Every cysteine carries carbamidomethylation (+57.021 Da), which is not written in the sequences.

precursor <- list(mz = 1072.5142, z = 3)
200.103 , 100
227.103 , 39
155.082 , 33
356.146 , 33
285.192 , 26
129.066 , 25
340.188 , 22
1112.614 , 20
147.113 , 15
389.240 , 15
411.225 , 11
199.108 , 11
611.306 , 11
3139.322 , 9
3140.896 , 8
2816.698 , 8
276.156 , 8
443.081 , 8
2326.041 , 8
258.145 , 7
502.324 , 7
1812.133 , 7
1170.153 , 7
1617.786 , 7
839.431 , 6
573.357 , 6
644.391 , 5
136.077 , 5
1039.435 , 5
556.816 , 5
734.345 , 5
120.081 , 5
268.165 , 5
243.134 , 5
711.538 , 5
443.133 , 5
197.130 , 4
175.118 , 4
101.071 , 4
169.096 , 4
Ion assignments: 101.071 is a2+, 120.081 is imm(F), 129.066 is b2+, 136.077 is imm(Y), 147.113 is y1+, 199.108 is internal-PE-CO, 200.103 is b3+, 227.103 is internal-PE, 243.134 is internal-EI, 258.145 is y2-H2O+, 276.156 is y2+, 340.188 is internal-LPE, 356.146 is internal-PEE, 389.240 is y3+, 411.225 is internal-ALPE, 502.324 is y4+, 556.816 is y10++, 573.357 is y5+, 611.306 is internal-PEEIAA, 644.391 is y6+, 1112.614 is y10+
Ranked matches:
1. AGALPEIAGEHTCYFNQEDPEEIAAIIEK	0.90
Mods: only the fixed ones; Molecular formula: C141H215N35O49S; Calculated mass: 3214.5129 Da; Intensity explained: 69%; Cleavages seen: 9 of 28; Source protein: Glycosyltransferase family 4 protein (FUT82_06625, A0A0B7GQV9); Location: 303-331; Precursor neutral mass: 3214.521 Da; Order not shown by the fragments: A1-G2, L4-D19, P20-I23

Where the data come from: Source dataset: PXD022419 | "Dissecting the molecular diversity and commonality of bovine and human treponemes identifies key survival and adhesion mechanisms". Recorded for this sample: material: cell pellet. Protease for the digest: trypsin. Instrument of acquisition: Q Exactive.